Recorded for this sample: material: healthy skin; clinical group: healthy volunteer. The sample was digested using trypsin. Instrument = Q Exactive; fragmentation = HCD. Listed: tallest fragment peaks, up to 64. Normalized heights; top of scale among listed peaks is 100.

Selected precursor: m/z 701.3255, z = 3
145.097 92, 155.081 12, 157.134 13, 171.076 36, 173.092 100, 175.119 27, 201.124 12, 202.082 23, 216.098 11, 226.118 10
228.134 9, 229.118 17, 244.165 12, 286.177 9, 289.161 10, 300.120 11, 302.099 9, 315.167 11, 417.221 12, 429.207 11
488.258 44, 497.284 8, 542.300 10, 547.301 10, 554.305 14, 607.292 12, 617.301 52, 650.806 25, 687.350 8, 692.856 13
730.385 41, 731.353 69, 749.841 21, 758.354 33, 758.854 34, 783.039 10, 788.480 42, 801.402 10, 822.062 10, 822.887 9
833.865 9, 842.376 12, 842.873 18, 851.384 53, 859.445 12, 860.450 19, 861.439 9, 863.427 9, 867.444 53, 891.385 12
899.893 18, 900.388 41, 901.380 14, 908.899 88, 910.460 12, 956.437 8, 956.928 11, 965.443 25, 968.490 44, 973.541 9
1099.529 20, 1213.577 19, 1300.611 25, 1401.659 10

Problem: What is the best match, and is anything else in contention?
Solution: TAIDGENTSNMTHLEAQNR - 99%

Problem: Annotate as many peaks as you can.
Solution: 175.12: y1+, 289.16: y2+, 417.22: y3+, 488.26: y4+, 617.30: y5+, 730.39: y6+, 867.44: y7+, 968.49: y8+, 1099.53: y9+, 1213.58: y10+, 607.29: y10++, 1300.61: y11+, 650.81: y11++, 1401.66: y12+, 758.35: y13++, 851.38: y15++, 908.90: y16++, 965.44: y17++, 173.09: b2+, 286.18: b3+, 749.84: y13-NH3++, 842.38: y15-H2O++, 842.87: y15-NH3++, 899.89: y16-H2O++, 900.39: y16-NH3++, 956.44: y17-H2O++, 956.93: y17-NH3++, 155.08: b2-H2O+, 145.10: a2+, 201.12: ID-CO internal, 202.08: SN internal, 216.10: NT internal, 229.12: ID internal, 302.10: DGE internal, 758.85: y13++ 13C

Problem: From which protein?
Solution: PDZ and LIM domain protein 1 (PDLIM1, O00151), residues 51 to 69.